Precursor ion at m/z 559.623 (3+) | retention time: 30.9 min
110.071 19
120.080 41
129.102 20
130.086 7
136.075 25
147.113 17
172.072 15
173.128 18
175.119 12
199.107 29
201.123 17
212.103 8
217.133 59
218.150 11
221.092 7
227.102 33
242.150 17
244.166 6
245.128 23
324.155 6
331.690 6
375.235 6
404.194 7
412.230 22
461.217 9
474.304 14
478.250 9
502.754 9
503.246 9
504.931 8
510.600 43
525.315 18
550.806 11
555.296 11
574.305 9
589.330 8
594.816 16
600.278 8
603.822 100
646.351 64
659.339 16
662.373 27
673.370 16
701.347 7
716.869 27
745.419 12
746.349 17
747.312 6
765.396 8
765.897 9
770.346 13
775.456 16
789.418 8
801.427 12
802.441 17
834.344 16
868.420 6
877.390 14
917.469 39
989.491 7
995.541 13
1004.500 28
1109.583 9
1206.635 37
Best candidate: FPPEPNGYLHIGHAK
Confidence: 0.99
Other contenders: n/a
Modifications: none
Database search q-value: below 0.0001
Neutral mass: 1675.847 Da
Order taken from the database: P3-E4, G7-Y8, G12-H13
Labelled peaks: 147.113 -> y1; 218.150 -> y2; 412.230 -> y4; 525.315 -> y5; 662.373 -> y6; 331.690 -> y6 2+; 775.456 -> y7; 995.541 -> y9; 1109.583 -> y10; 555.296 -> y10 2+; 1206.635 -> y11; 603.822 -> y11 2+; 716.869 -> y13 2+; 478.250 -> y13 3+; 765.396 -> y14 2+; 510.600 -> y14 3+; 245.128 -> b2; 129.102 -> y1-H2O; 130.086 -> y1-NH3; 201.123 -> y2-NH3; 659.339 -> y12-H2O 2+; 217.133 -> a2; 172.072 -> internal NG; 199.107 -> internal PE-CO; 212.103 -> internal PN; 221.092 -> internal GY; 227.102 -> internal PE; 324.155 -> internal PPE; 110.071 -> H immonium; 120.080 -> F immonium; 136.075 -> Y immonium; 765.897 -> y14 2+ M+1

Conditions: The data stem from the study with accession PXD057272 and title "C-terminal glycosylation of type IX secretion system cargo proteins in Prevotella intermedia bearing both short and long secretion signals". The sample analysed here came from Prevotella intermedia ATCC 25611 = DSM 20706. Sample conditions: strain: ATCC 25611; medium: brain-heart infusion and tryptic soy broth with hemin, vitamin K and cysteine; time: 24 h growth. For digestion, trypsin was used. For these measurements the instrument was Orbitrap Fusion Lumos.